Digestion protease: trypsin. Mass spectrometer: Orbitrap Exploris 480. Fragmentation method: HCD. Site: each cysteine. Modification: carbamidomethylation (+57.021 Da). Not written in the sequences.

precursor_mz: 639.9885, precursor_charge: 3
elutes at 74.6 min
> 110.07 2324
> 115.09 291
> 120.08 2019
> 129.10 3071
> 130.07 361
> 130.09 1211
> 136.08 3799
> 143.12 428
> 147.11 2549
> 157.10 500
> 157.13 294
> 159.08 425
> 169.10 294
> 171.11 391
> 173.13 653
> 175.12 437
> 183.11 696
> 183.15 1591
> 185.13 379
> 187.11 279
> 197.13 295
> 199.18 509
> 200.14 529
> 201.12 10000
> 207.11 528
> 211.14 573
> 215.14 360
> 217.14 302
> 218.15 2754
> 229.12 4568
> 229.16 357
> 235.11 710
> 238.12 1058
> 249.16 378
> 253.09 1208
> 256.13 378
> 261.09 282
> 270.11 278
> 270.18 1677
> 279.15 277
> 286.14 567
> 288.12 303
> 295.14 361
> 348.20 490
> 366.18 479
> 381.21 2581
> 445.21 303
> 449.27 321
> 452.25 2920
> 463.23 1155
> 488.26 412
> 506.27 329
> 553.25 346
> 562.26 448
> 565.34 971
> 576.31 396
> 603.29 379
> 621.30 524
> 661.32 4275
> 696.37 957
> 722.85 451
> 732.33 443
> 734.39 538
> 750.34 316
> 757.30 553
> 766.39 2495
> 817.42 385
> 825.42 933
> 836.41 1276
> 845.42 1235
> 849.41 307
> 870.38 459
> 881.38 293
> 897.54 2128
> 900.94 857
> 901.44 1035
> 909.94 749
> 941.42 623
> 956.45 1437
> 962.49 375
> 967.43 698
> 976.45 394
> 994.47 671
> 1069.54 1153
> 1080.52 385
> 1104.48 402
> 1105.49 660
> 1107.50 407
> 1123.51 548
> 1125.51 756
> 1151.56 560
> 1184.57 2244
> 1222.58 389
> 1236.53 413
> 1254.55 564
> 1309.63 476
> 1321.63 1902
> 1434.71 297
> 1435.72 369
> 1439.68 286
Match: VEGTPIHDIMEMIAYAK [near certain, 99%]
Elemental formula: C85H136N20O26S2
Calculated mass: 1916.9376 Da
Precursor error: +3.2 ppm
Matched intensity: 73%
Cleavages seen: 16 of 16
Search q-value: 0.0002
Termini: one end was not made by the enzyme
Stretches of unproven order: none
Annotation:
110.07: H immonium
129.10: y1-H2O
130.09: y1-NH3
136.08: Y immonium
147.11: y1
157.13: internal IA-CO
159.08: internal GT
183.15: internal PI-CO
185.13: internal IA
200.14: y2-H2O
201.12: a2
207.11: internal AY-CO
211.14: internal PI
218.15: y2
229.12: b2
235.11: internal AY
238.12: internal GTP-H2O
253.09: internal HD
256.13: internal GTP
261.09: internal ME
270.11: internal EGT-H2O
286.14: b3
288.12: internal EGT
348.20: internal PIH
366.18: internal IHD
381.21: y3
445.21: internal EMIA
452.25: y4
463.23: internal PIHD
565.34: y5
576.31: internal PIHDI
661.32: y11²⁺
696.37: y6
734.39: b7
766.39: y13²⁺
825.42: y7
836.41: y15-H2O²⁺
845.42: y15²⁺
849.41: b8
900.94: y16-H2O²⁺
901.44: y16-NH3²⁺
909.94: y16²⁺
956.45: y8
962.49: b9
1069.54: y9
1184.57: y10
1222.58: b11
1321.63: y11
1434.71: y12
1435.72: y12+i